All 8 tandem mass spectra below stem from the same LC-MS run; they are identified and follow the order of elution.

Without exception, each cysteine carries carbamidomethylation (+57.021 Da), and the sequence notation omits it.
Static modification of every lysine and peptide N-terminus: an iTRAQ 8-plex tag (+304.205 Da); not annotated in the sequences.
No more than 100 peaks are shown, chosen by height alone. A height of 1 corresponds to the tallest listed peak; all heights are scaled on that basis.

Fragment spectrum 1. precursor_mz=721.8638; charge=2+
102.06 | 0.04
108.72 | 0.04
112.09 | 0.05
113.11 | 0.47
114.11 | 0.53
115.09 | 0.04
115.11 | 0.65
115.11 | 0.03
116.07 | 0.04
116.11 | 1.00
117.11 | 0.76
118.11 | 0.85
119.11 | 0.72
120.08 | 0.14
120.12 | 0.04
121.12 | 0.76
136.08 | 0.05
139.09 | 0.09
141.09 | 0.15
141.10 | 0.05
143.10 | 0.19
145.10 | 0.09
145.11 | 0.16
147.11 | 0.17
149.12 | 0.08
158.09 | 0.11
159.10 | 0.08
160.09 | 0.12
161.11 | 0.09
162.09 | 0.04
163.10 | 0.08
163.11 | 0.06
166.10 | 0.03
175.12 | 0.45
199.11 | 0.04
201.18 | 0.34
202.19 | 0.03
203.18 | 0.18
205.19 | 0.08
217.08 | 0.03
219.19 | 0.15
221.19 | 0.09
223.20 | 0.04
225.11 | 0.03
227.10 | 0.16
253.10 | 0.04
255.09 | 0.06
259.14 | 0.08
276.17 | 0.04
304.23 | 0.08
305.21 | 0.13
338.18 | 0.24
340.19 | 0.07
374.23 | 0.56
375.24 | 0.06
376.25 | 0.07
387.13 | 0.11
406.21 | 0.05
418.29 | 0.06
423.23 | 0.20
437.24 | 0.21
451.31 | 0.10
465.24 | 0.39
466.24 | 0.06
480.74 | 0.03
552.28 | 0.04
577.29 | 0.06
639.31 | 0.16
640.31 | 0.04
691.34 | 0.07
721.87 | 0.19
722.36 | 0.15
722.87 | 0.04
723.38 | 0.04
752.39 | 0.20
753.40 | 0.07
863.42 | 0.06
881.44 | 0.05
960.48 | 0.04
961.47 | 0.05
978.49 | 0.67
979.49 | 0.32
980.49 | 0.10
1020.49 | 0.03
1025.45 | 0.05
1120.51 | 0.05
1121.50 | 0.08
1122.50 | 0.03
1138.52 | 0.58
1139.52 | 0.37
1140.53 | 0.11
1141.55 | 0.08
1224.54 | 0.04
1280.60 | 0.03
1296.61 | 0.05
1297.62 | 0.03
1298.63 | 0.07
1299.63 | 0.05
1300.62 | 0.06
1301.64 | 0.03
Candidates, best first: {"CPQ(+0.98)ISEFTR": "firm, 99%"}
Precursor error: -3.3 ppm; Bonds covered: 8 of 8; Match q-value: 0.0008; Neutral mass: 1441.713 Da
Fragment annotation: 116.11 tag reporter; 118.11 tag reporter; 121.12 tag reporter; 117.11 tag reporter; 119.11 tag reporter; 978.49 y8; 115.11 tag reporter; 114.11 tag reporter; 113.11 tag reporter; 175.12 y1; 465.24 b1; 979.49 y8 iso1; 437.24 a1; 752.39 y6; 423.23 y3; 721.87 parent^2; 639.31 y5; 158.09 y1-NH3; 980.49 y8 iso2; 259.14 y2-NH3; 340.19 internal PQ(+0.98)I; 691.34 b3; 753.40 y6 iso1; 863.42 y7-H2O; 466.24 b1 iso1; 881.44 y7; 961.47 y8-NH3; 112.09 Imm-R-NH3; 406.21 y3-NH3; 276.17 y2; 640.31 y5 iso1; 552.28 y4; 960.48 y8-H2O; 102.06 Imm-E; 120.12 tag reporter; 480.74 y8-H2O^2; 1020.49 b6; 115.11 tag reporter

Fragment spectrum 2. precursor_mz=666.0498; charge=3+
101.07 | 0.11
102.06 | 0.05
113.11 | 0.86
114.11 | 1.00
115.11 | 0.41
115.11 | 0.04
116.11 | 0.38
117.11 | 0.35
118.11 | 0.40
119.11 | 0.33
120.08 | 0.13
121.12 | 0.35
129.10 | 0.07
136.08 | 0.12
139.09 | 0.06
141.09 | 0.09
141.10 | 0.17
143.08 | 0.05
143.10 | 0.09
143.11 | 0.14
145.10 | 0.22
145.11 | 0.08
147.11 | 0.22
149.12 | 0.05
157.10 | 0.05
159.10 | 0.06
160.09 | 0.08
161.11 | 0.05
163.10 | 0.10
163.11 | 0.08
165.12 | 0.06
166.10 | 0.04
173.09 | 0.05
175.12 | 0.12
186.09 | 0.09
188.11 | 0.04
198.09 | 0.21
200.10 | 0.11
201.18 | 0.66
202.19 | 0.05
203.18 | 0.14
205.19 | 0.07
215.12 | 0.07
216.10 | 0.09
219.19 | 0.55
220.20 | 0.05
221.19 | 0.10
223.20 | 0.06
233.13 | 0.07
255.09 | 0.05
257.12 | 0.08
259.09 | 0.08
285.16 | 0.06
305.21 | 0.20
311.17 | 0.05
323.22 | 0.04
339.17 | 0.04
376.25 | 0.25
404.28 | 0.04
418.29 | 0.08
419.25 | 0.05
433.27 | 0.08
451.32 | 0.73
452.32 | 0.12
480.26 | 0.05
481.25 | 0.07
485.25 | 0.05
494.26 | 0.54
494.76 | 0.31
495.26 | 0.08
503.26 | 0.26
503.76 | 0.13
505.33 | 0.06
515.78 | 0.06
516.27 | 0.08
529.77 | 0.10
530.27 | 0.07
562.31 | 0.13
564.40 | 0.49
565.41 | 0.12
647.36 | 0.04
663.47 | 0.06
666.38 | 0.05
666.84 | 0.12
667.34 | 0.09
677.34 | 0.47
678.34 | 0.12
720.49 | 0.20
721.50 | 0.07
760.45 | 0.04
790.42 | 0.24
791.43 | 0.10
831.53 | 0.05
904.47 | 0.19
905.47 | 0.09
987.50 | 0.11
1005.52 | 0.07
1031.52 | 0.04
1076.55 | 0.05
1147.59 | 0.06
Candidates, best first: {"AGEDLNTAAQGVLK as its M+1 isotope": "firm, 99%"}
Bonds covered: 13 of 13; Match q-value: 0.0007; Neutral mass: 1995.128 Da (M+1 peak)
Fragment annotation: 114.11 tag reporter; 113.11 tag reporter; 451.32 y1; 564.40 y2; 677.34 b4; 115.11 tag reporter; 118.11 tag reporter; 116.11 tag reporter; 121.12 tag reporter; 117.11 tag reporter; 119.11 tag reporter; 376.25 b1; 790.42 b5; 720.49 y4; 305.21 cleaved tag; 904.47 b6; 562.31 b3; 678.34 b4 iso1; 452.32 y1 iso1; 565.41 y2 iso1; 101.07 Imm-Q; 987.50 b7-H2O; 791.43 b5 iso1; 905.47 b6 iso1; 257.12 internal AQG; 433.27 b2; 721.50 y4 iso1; 1005.52 b7; 663.47 y3; 1147.59 b9; 285.16 internal QGV; 1076.55 b8; 831.53 y5-NH3; 102.06 Imm-E; 115.11 tag reporter

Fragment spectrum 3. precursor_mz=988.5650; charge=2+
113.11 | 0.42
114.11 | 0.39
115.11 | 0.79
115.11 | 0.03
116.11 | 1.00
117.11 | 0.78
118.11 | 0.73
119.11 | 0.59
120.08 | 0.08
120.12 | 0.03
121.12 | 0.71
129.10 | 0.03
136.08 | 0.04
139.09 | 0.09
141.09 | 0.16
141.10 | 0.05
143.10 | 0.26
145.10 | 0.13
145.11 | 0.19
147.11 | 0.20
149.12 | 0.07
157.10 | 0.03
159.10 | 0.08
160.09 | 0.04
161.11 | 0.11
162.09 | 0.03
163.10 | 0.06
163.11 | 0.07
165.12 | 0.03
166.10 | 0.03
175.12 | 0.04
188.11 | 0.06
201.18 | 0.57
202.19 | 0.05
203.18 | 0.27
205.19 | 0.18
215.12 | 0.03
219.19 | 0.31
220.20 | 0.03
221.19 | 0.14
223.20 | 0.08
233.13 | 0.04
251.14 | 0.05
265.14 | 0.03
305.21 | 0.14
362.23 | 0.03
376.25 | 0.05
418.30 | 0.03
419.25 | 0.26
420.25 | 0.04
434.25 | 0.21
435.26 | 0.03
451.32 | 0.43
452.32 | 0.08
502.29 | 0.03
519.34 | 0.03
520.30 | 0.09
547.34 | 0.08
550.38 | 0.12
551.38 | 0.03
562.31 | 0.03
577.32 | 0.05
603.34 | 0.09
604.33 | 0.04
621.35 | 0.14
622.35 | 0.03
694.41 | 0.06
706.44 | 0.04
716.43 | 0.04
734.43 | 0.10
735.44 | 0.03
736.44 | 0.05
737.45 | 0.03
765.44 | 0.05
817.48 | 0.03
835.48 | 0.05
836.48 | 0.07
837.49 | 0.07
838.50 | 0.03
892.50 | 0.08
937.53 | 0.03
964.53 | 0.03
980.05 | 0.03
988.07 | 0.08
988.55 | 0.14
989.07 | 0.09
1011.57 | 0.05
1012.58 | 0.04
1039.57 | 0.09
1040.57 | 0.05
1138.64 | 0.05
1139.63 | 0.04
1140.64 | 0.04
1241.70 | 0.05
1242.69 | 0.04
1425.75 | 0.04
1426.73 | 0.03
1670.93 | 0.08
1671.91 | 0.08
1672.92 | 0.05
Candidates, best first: {"NTTITGFVTGEVK as its M+1 isotope": "good, 90%"}
Bonds covered: 11 of 12; Neutral mass: 1975.115 Da (M+1 peak)
Fragment annotation: 116.11 tag reporter; 115.11 tag reporter; 117.11 tag reporter; 118.11 tag reporter; 121.12 tag reporter; 119.11 tag reporter; 451.32 y1; 113.11 tag reporter; 114.11 tag reporter; 419.25 b1; 621.35 b3; 305.21 cleaved tag; 550.38 y2; 734.43 b4; 1039.57 b7; 603.34 b3-H2O; 520.30 b2; 452.32 y1 iso1; 892.50 b6; 988.07 parent^2; 836.48 b5 iso1; 1138.64 b8; 736.44 y4; 1040.57 b7 iso1; 1011.57 a7; 835.48 b5; 1241.70 y9; 706.44 a4; 1242.69 y9 iso1; 1140.64 y8; 716.43 b4-H2O; 1139.63 b8 iso1; 604.33 b3-NH3; 420.25 b1 iso1; 1425.75 b11; 1012.58 a7 iso1; 735.44 b4 iso1; 115.11 tag reporter; 817.48 b5-H2O; 622.35 b3 iso1; 502.29 b2-H2O; 562.31 y8-NH3^2; 551.38 y2 iso1; 737.45 y4 iso1; 120.12 tag reporter

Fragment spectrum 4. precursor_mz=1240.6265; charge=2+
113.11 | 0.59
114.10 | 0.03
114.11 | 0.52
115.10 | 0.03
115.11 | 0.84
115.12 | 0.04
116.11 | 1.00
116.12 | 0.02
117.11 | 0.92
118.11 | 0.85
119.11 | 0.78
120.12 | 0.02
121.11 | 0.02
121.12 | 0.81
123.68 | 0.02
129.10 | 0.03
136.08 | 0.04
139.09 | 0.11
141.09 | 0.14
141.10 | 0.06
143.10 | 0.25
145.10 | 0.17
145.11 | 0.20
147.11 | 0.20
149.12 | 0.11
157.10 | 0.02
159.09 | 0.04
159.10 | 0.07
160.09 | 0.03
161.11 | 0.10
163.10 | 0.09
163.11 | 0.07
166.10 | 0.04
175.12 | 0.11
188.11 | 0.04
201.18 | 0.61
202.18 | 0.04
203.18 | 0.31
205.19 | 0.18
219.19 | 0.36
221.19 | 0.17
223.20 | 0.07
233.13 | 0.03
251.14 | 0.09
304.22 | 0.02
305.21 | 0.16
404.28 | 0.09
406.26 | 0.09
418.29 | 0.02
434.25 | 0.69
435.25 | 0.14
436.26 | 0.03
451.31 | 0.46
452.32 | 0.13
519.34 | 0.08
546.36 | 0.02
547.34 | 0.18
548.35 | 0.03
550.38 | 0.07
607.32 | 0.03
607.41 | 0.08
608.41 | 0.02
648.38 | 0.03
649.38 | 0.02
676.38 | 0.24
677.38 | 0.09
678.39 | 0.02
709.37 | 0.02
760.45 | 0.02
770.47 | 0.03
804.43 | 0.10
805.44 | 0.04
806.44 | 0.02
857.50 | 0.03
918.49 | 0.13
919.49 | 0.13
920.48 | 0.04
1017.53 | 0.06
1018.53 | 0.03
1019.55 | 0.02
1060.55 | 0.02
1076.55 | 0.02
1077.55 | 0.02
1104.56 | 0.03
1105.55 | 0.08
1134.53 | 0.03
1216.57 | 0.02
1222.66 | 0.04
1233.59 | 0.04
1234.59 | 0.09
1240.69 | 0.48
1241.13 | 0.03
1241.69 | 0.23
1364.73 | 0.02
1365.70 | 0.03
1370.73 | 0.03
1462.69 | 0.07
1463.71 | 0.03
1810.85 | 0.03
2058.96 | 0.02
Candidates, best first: {"ELEQNWELDCSYGVK as its M+2 isotope": "firm, 98%"}
Bonds covered: 13 of 14; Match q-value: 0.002; Neutral mass: 2479.238 Da (M+2 peak)
Fragment annotation: 116.11 tag reporter; 117.11 tag reporter; 118.11 tag reporter; 115.11 tag reporter; 121.12 tag reporter; 119.11 tag reporter; 434.25 b1; 113.11 tag reporter; 114.11 tag reporter; 451.31 y1; 676.38 b3; 547.34 b2; 305.21 cleaved tag; 435.25 b1 iso1; 919.49 b5 iso1; 452.32 y1 iso1; 918.49 b5; 804.43 b4; 406.26 a1; 1234.59 b7 iso1; 677.38 b3 iso1; 519.34 a2; 607.41 y3; 550.38 y2; 1017.53 y6; 805.44 b4 iso1; 136.08 Imm-Y; 1233.59 b7; 115.12 tag reporter; 159.09 Imm-W; 1104.56 b6; 1018.53 y6 iso1; 648.38 a3; 114.10 tag reporter; 436.26 b1 iso2; 857.50 y5; 770.47 y4; 116.12 tag reporter; 121.11 tag reporter; 120.12 tag reporter; 608.41 y3 iso1; 1216.57 b7-NH3; 806.44 b4 iso2; 649.38 a3 iso1

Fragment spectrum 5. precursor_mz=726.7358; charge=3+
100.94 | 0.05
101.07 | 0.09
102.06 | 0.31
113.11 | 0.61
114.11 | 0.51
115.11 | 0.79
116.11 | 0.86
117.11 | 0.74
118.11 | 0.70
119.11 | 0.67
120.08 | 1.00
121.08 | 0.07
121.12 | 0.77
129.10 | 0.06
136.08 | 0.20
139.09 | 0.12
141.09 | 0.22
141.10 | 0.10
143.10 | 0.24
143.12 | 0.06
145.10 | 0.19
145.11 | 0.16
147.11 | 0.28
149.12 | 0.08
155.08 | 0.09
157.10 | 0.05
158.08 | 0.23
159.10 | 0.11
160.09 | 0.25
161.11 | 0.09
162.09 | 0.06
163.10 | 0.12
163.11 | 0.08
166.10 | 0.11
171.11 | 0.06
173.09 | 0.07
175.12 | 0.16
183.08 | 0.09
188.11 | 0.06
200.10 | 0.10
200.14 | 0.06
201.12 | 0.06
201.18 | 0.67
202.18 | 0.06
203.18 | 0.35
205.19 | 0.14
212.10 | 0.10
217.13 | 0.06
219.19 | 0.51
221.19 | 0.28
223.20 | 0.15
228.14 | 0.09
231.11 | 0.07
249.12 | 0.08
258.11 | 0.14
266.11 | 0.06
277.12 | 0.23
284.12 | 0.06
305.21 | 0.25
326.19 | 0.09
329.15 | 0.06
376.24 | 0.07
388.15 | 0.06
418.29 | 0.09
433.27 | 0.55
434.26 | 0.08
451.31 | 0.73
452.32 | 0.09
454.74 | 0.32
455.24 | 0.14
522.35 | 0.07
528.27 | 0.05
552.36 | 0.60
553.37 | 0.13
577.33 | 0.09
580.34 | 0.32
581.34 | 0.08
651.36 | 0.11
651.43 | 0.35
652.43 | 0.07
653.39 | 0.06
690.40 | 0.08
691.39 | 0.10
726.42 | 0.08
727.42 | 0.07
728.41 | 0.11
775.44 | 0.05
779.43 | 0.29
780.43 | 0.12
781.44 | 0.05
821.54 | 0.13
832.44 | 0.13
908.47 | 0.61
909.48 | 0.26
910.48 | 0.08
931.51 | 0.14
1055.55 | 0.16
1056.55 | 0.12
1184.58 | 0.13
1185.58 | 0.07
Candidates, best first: {"QFAQEFEATGIVTK as its M+1 isotope": "firm, 99%"}
Bonds covered: 10 of 13; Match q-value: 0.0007; Neutral mass: 2177.186 Da (M+1 peak)
Fragment annotation: 116.11 tag reporter; 115.11 tag reporter; 121.12 tag reporter; 117.11 tag reporter; 451.31 y1; 118.11 tag reporter; 119.11 tag reporter; 113.11 tag reporter; 908.47 b5; 552.36 y2; 433.27 b1; 114.11 tag reporter; 651.43 y3; 580.34 b2; 102.06 Imm-E; 779.43 b4; 909.48 b5 iso1; 305.21 cleaved tag; 1055.55 b6; 553.37 y2 iso1; 1184.58 b7; 821.54 y5; 780.43 b4 iso1; 1056.55 b6 iso1; 101.07 Imm-Q; 452.32 y1 iso1; 910.48 b5 iso2; 581.34 b2 iso1; 1185.58 b7 iso1; 652.43 y3 iso1; 329.15 internal AQE; 781.44 b4 iso2

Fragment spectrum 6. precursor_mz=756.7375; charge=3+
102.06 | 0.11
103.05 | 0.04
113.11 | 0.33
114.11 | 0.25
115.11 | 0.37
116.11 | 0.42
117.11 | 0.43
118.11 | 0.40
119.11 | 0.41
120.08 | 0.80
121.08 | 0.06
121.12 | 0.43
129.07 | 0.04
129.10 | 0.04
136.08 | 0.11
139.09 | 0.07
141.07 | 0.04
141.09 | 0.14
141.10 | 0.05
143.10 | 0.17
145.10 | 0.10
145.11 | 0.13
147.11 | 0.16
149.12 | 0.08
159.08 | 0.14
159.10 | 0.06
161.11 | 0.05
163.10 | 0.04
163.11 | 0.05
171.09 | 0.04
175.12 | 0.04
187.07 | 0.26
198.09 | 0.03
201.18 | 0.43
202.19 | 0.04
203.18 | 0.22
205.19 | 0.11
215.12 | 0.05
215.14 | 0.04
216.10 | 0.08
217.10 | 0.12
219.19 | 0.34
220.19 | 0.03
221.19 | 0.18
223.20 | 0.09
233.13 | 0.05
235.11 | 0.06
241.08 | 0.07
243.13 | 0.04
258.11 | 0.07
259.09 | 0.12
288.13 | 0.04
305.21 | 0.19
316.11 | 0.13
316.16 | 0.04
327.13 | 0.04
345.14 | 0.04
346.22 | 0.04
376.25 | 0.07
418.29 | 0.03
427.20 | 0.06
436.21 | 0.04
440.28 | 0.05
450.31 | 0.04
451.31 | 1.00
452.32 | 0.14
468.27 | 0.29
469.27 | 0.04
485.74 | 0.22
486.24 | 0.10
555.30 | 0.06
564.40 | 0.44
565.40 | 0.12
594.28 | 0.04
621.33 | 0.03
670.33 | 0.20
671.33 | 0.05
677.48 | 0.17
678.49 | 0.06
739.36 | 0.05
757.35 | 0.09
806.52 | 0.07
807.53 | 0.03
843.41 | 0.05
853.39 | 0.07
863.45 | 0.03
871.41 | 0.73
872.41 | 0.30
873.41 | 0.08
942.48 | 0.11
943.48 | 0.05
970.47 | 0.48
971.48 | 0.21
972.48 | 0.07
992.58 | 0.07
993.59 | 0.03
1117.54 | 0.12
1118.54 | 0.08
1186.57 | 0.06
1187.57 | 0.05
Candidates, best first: {"YSDSNVFSAGEELIK as its M+1 isotope": "firm, 99%"}
Bonds covered: 11 of 14; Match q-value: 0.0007; Neutral mass: 2267.191 Da (M+1 peak)
Fragment annotation: 451.31 y1; 871.41 b5; 970.47 b6; 564.40 y2; 117.11 tag reporter; 121.12 tag reporter; 116.11 tag reporter; 119.11 tag reporter; 118.11 tag reporter; 115.11 tag reporter; 113.11 tag reporter; 872.41 b5 iso1; 468.27 b1; 187.07 internal GE; 114.11 tag reporter; 971.48 b6 iso1; 670.33 b3; 305.21 cleaved tag; 677.48 y3; 452.32 y1 iso1; 159.08 internal SA; 316.11 internal GEE; 565.40 y2 iso1; 217.10 internal FS-H2O; 259.09 internal EE; 1117.54 b7; 136.08 Imm-Y; 942.48 a6; 102.06 Imm-E; 873.41 b5 iso2; 1118.54 b7 iso1; 216.10 internal SAG; 853.39 b5-H2O; 258.11 internal AGE; 241.08 internal EE-H2O; 806.52 y4; 992.58 y6; 972.48 b6 iso2; 555.30 b2; 678.49 y3 iso1; 1186.57 b8-H2O; 235.11 internal FS; 440.28 a1; 943.48 a6 iso1; 671.33 b3 iso1; 843.41 a5; 1187.57 b8-H2O iso1; 739.36 b4-H2O; 129.07 internal AG; 141.07 internal SA-H2O; 469.27 b1 iso1; 345.14 internal SAGE; 243.13 internal EL; 215.14 internal EL-CO; 807.53 y4 iso1; 993.59 y6 iso1; 198.09 internal SAG-H2O

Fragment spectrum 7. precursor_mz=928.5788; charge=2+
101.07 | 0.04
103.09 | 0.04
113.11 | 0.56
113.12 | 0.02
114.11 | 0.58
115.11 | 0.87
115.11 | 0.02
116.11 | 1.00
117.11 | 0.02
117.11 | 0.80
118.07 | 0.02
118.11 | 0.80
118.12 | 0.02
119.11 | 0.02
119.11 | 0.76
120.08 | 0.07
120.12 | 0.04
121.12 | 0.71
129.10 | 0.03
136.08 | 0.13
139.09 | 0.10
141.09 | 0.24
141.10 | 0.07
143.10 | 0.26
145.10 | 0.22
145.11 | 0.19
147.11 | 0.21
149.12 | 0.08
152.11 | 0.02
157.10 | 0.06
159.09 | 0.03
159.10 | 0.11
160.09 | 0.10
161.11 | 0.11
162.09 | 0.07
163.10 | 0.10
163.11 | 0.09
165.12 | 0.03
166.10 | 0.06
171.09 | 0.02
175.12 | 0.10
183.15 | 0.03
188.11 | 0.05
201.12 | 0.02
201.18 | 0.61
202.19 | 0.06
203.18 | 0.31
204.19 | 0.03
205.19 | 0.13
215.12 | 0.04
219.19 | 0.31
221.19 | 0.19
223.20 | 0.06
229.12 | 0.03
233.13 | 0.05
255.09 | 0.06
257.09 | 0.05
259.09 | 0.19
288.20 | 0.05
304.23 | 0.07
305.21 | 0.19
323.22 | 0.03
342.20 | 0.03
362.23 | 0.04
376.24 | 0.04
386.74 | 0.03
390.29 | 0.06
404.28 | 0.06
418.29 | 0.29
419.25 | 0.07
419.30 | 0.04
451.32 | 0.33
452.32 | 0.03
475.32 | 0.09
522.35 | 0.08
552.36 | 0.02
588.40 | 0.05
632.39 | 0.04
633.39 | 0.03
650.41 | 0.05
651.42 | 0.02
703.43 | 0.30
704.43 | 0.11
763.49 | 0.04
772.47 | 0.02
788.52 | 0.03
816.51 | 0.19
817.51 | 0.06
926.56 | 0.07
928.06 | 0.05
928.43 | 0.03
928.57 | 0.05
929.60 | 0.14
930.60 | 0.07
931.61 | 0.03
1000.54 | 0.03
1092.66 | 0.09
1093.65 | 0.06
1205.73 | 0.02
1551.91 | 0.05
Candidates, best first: {"LGLDIIYIQAK as its M+1 isotope": "firm, 99%"}
Bonds covered: 10 of 10; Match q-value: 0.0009; Neutral mass: 1855.143 Da (M+1 peak)
Fragment annotation: 116.11 tag reporter; 115.11 tag reporter; 118.11 tag reporter; 117.11 tag reporter; 119.11 tag reporter; 121.12 tag reporter; 114.11 tag reporter; 113.11 tag reporter; 451.32 y1; 703.43 b4; 418.29 b1; 305.21 cleaved tag; 816.51 b5; 136.08 Imm-Y; 704.43 b4 iso1; 475.32 b2; 1092.66 b7; 522.35 y2; 926.56 y5; 817.51 b5 iso1; 390.29 a1; 650.41 y3; 588.40 b3; 101.07 Imm-Q; 120.12 tag reporter; 763.49 y4; 419.30 b1 iso1; 633.39 y3-NH3; 342.20 internal LDI; 452.32 y1 iso1; 115.11 tag reporter; 118.12 tag reporter; 117.11 tag reporter; 651.42 y3 iso1; 119.11 tag reporter; 1205.73 b8; 113.12 tag reporter

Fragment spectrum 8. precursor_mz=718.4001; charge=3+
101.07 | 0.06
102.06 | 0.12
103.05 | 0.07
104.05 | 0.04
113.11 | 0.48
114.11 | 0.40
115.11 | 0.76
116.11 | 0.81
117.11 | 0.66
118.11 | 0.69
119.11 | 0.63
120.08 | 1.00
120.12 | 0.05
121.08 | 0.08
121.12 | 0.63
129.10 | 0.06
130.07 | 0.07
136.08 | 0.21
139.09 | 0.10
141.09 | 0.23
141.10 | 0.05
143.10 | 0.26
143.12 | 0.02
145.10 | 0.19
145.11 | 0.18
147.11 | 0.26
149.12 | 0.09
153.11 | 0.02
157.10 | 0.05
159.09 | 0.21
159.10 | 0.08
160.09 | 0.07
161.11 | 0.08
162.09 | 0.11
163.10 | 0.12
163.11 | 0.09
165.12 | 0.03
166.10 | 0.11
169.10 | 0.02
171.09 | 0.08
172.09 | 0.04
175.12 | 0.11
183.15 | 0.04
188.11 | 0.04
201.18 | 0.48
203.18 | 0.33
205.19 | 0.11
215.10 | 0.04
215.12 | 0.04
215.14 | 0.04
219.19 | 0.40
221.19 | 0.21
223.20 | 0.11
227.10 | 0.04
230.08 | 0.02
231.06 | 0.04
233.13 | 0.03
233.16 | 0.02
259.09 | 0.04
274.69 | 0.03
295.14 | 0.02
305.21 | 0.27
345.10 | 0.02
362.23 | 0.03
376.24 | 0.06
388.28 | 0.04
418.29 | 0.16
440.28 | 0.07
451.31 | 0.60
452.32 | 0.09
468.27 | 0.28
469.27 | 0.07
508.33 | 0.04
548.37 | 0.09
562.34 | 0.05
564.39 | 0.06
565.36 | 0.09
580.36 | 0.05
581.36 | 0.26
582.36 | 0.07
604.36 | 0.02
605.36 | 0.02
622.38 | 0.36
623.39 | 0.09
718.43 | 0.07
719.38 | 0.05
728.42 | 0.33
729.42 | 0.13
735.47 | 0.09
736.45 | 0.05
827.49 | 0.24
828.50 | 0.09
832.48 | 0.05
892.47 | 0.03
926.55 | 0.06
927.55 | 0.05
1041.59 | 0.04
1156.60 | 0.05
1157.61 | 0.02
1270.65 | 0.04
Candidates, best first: {"YIFVVDDNFIGNK as its M+1 isotope": "firm, 99%"}
Bonds covered: 12 of 12; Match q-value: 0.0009; Neutral mass: 2152.178 Da (M+1 peak)
Fragment annotation: 116.11 tag reporter; 115.11 tag reporter; 118.11 tag reporter; 117.11 tag reporter; 121.12 tag reporter; 119.11 tag reporter; 451.31 y1; 113.11 tag reporter; 114.11 tag reporter; 622.38 y3; 728.42 b3; 468.27 b1; 305.21 cleaved tag; 581.36 b2; 827.49 b4; 136.08 Imm-Y; 729.42 b3 iso1; 735.47 y4; 452.32 y1 iso1; 623.39 y3 iso1; 565.36 y2; 828.50 b4 iso1; 582.36 b2 iso1; 440.28 a1; 469.27 b1 iso1; 926.55 b5; 120.12 tag reporter; 1156.60 b7; 1270.65 b8; 1041.59 b6; 605.36 y3-NH3; 345.10 internal DDN; 1157.61 b7 iso1; 604.36 y3-H2O

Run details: The analysed material came from Microcystis aeruginosa. Recorded for this sample: strain: FACHB-905; material: cells; medium: BG-11 with varied phosphorus; time: 7 days; mixed conditions: phosphorus 5.4 mg/L (2 replicates), 0.054 mg/L (3 replicates), 0 mg/L (3 replicates); fraction: SCX fraction 5. Protease for the digest: trypsin. Instrument: Q Exactive HF; fragmentation: HCD.